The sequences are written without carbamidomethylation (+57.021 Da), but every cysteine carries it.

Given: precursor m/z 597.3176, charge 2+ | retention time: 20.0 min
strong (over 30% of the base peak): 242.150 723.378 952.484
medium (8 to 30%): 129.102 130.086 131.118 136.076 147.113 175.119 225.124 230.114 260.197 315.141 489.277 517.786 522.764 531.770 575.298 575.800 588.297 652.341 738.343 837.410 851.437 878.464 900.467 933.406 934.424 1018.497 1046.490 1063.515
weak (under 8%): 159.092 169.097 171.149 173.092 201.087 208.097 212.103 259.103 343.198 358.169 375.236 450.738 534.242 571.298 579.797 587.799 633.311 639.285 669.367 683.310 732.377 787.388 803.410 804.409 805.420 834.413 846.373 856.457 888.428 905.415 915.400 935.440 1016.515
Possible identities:
#1 LQTQAYNSLR: 99%
Precursor error: +0.5 ppm | Matched intensity: 46% | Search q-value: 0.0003
Matched peaks: 136.076 = imm. Y; 175.119 = y1; 212.103 = internal QT-H2O; 225.124 = b2-NH3; 230.114 = internal QT; 242.150 = b2; 343.198 = b3; 375.236 = y3; 489.277 = y4; 531.770 = y9-H2O^2; 652.341 = y5; 723.378 = y6; 834.413 = y7-NH3; 851.437 = y7; 888.428 = b8-H2O; 952.484 = y8; 1063.515 = y9-NH3

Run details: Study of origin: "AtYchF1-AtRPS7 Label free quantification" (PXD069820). The biological source of the sample is Arabidopsis thaliana. Sample conditions: material: whole seedlings; time: 11 days old. Peptides were generated by digestion with trypsin. Instrument used: Orbitrap Fusion Lumos. Fragmentation used: HCD.